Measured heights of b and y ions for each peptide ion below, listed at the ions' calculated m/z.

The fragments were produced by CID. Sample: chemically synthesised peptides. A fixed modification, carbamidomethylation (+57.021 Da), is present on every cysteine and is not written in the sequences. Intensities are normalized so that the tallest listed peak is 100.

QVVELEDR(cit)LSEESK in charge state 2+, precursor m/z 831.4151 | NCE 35
813.399 | 100.0 (b7)
579.262 | 98.0 (y5)
1093.501 | 57.0 (y9)
964.458 | 51.0 (y8)
692.346 | 46.0 (y6)
1206.585 | 40.0 (y10)
1335.627 | 34.0 (y11)
1434.696 | 34.0 (y12)
492.230 | 29.0 (y4)
1083.568 | 24.0 (b9)
363.187 | 17.0 (y3)
849.431 | 16.0 (y7)
668.317 | 14.0 (y11^2)
698.372 | 13.0 (b6)
1170.600 | 12.0 (b10)
717.852 | 11.0 (y12^2)
569.329 | 10.0 (b5)
1299.643 | 10.0 (b11)
1428.685 | 10.0 (b12)
327.203 | 9.0 (b3)
456.245 | 9.0 (b4)
970.484 | 8.0 (b8)
1515.717 | 5.0 (b13)
603.796 | 4.0 (y10^2)
767.386 | 4.0 (y13^2)
234.145 | 3.0 (y2)
585.804 | 3.0 (b10^2)
758.362 | 3.0 (b13^2)
650.325 | 1.0 (b11^2)
1533.764 | 1.0 (y13)

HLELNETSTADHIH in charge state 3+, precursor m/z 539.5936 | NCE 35
521.247 | 100.0 (y4)
780.363 | 69.0 (y7)
731.352 | 68.0 (b13^2)
736.362 | 57.0 (b6)
693.331 | 56.0 (y6)
674.810 | 48.0 (b12^2)
592.284 | 45.0 (y5)
419.209 | 39.0 (b7^2)
683.815 | 39.0 (y12^2)
740.357 | 34.0 (y13^2)
607.320 | 28.0 (b5)
251.150 | 26.0 (b2)
390.685 | 24.0 (y7^2)
441.209 | 24.0 (y8^2)
368.685 | 22.0 (b6^2)
837.410 | 20.0 (b7)
493.277 | 18.0 (b4)
513.249 | 18.0 (b9^2)
347.169 | 15.0 (y6^2)
406.220 | 15.0 (y3)
881.411 | 15.0 (y8)
462.725 | 12.0 (b8^2)
505.731 | 11.0 (y9^2)
380.193 | 9.0 (b3)
619.294 | 7.0 (y11^2)
269.161 | 6.0 (y2)
156.077 | 5.0 (y1)
296.646 | 5.0 (y5^2)
562.752 | 5.0 (y10^2)
924.442 | 5.0 (b8)
304.164 | 4.0 (b5^2)
261.127 | 3.0 (y4^2)
203.614 | 2.0 (y3^2)
1010.454 | 2.0 (y9)
1025.490 | 2.0 (b9)
1211.554 | 2.0 (b11)
247.142 | 1.0 (b4^2)
548.767 | 1.0 (b10^2)
606.281 | 1.0 (b11^2)

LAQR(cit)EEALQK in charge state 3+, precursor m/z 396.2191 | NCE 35
501.764 | 100.0 (y8^2)
537.283 | 85.0 (y9^2)
185.128 | 10.0 (b2)
459.293 | 4.0 (y4)
364.682 | 3.0 (b6^2)
388.255 | 2.0 (y3)
437.735 | 1.0 (y7^2)

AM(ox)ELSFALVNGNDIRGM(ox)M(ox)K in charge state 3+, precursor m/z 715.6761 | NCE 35
963.974 | 100.0 (y17^2)
842.911 | 65.0 (y15^2)
899.453 | 33.0 (y16^2)
799.395 | 26.0 (y14^2)
725.861 | 12.0 (y13^2)
633.800 | 9.0 (y11^2)
584.266 | 8.0 (y10^2)
348.122 | 6.0 (b3)
461.206 | 6.0 (b4)
219.080 | 3.0 (b2)
767.390 | 3.0 (y6)
527.244 | 2.0 (y9^2)
548.238 | 2.0 (b5)
695.307 | 1.0 (b6)
766.344 | 1.0 (b7)
879.428 | 1.0 (b8)
978.496 | 1.0 (b9)

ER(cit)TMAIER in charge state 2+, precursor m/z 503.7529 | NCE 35
304.162 | 100.0 (y2)
488.283 | 92.0 (y4)
720.371 | 76.0 (y6)
417.246 | 68.0 (y3)
619.323 | 36.0 (y5)
175.119 | 9.0 (y1)
352.176 | 7.0 (b6^2)
360.689 | 7.0 (y6^2)
287.135 | 6.0 (b2)
388.183 | 4.0 (b3)
703.344 | 2.0 (b6)
439.232 | 1.0 (y7^2)

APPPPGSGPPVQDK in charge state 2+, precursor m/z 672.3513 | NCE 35
588.306 | 100.0 (y12^2)
636.833 | 17.0 (y13^2)
1175.605 | 16.0 (y12)
1078.553 | 8.0 (y11)
539.780 | 4.0 (y11^2)
981.500 | 4.0 (y10)
491.254 | 3.0 (y10^2)
266.150 | 2.0 (b3)
740.394 | 1.0 (y7)

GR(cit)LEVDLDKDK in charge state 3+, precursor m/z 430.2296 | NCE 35
537.787 | 100.0 (y9^2)
481.245 | 25.0 (y8^2)
416.724 | 7.0 (y7^2)
215.114 | 4.0 (b2)
309.676 | 4.0 (y5^2)
328.198 | 2.0 (b3)
147.113 | 1.0 (y1)
367.190 | 1.0 (y6^2)

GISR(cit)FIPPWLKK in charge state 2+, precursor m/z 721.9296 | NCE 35
768.477 | 100.0 (y6)
1028.629 | 42.0 (y8)
881.561 | 21.0 (y7)
636.877 | 17.0 (y10^2)
675.382 | 11.0 (b6)
693.419 | 9.0 (y11^2)
593.361 | 5.0 (y9^2)
671.424 | 5.0 (y5)
1168.651 | 5.0 (b10)
562.298 | 4.0 (b5)
1296.746 | 4.0 (b11)
258.145 | 3.0 (b3)
275.208 | 3.0 (y2)
388.292 | 3.0 (y3)
514.818 | 3.0 (y8^2)
528.287 | 3.0 (b9^2)
1055.567 | 3.0 (b9)
415.230 | 2.0 (b4)
574.371 | 2.0 (y4)
584.829 | 2.0 (b10^2)
648.877 | 2.0 (b11^2)
772.435 | 1.0 (b7)